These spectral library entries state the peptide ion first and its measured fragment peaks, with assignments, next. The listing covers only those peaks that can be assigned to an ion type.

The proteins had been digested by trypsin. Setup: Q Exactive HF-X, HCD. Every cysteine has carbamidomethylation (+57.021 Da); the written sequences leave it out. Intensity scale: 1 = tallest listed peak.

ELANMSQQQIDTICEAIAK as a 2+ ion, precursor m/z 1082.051
129.1040; 0.359 = y1-H2O,
147.1147; 0.278 = y1,
215.1419; 0.263 = a2,
218.1528; 0.728 = y2,
243.1371; 0.259 = b2,
296.1643; 0.164 = b3-H2O,
299.1750; 0.214 = LAN internal,
314.1740; 0.140 = b3,
331.2379; 0.393 = y3,
361.1209; 0.199 = CEA internal,
402.2761; 0.386 = y4,
410.2092; 0.465 = b4-H2O,
411.1948; 0.201 = b4-NH3,
428.2188; 0.351 = b4,
513.3108; 0.764 = y5-H2O,
541.2510; 0.525 = b5-H2O,
559.2616; 0.386 = b5,
628.2845; 0.205 = b6-H2O,
691.3533; 0.868 = y6,
804.4379; 0.262 = y7,
885.3942; 0.139 = b8-NH3,
902.4131; 0.154 = b8,
905.4882; 0.384 = y8,
1020.5165; 1.000 = y9,
1133.6033; 0.710 = y10,
1244.6312; 0.179 = y11-NH3,
1261.6605; 0.532 = y11,
1372.6979; 0.251 = y12-NH3,
1389.7196; 0.371 = y12,
1517.7809; 0.185 = y13,
1604.8190; 0.464 = y14
Est. probability: 0.90

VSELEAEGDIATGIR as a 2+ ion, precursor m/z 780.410
102.0567; 0.124 = E immonium,
159.1149; 0.069 = a2,
169.0992; 0.161 = b2-H2O,
175.1214; 0.130 = y1,
187.1104; 0.151 = b2,
199.0740; 0.070 = SE-H2O internal,
201.0900; 0.062 = EA internal,
215.1419; 0.104 = EL-CO internal,
217.0848; 0.142 = SE internal,
225.1265; 0.056 = EL-H2O internal,
243.1371; 0.218 = EL internal,
298.1438; 0.545 = b3-H2O,
312.1597; 0.046 = SEL-H2O internal,
314.1743; 0.077 = LEA internal,
316.1543; 0.395 = b3,
330.1702; 0.213 = SEL internal,
345.2287; 0.136 = y3,
354.1718; 0.059 = ELE-H2O internal,
372.1817; 0.052 = ELE internal,
401.2473; 0.092 = a4,
411.2314; 0.040 = b4-H2O,
429.2417; 0.157 = b4,
443.2199; 0.039 = ELEA internal,
446.2789; 0.164 = y4,
459.2147; 0.169 = SELE internal,
517.3157; 0.278 = y5,
540.2767; 0.066 = b5-H2O,
558.2856; 0.103 = b5,
601.3228; 0.031 = a6,
629.3208; 0.066 = b6,
630.4034; 0.259 = y6,
745.4337; 0.121 = y7,
758.3583; 0.034 = b7,
802.4521; 0.847 = y8,
913.4855; 0.049 = y9-H2O,
931.4963; 0.635 = y9,
984.5189; 0.030 = y10-H2O,
1002.5339; 1.000 = y10,
1113.5631; 0.106 = y11-H2O,
1131.5784; 0.706 = y11,
1244.6619; 0.244 = y12,
1373.7107; 0.050 = y13,
1460.7301; 0.028 = y14
Est. probability: 0.99

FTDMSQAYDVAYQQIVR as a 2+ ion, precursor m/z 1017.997
120.0826; 0.317 = F immonium,
136.0777; 0.112 = Y immonium,
175.1215; 0.347 = y1,
216.1007; 0.122 = SQ internal,
219.0826; 0.100 = MS internal,
231.1161; 0.096 = b2-H2O,
249.1269; 0.110 = b2,
274.1908; 0.249 = y2,
346.1442; 0.297 = b3-H2O,
347.1421; 0.089 = MSQ internal,
364.1549; 0.978 = b3,
387.2767; 0.180 = y3,
495.1954; 0.104 = b4,
515.3365; 0.252 = y4,
564.2190; 0.102 = b5-H2O,
582.2288; 0.126 = b5,
643.3971; 0.386 = y5,
710.2915; 0.115 = b6,
763.3178; 0.121 = b7-H2O,
781.3225; 0.177 = b7,
806.4633; 0.560 = y6,
877.5003; 0.962 = y7,
976.5701; 0.470 = y8,
1091.5985; 0.796 = y9,
1254.6642; 1.000 = y10,
1325.7012; 0.738 = y11,
1436.7385; 0.105 = y12-NH3,
1453.7634; 0.264 = y12,
1540.7916; 0.378 = y13
Est. probability: 0.99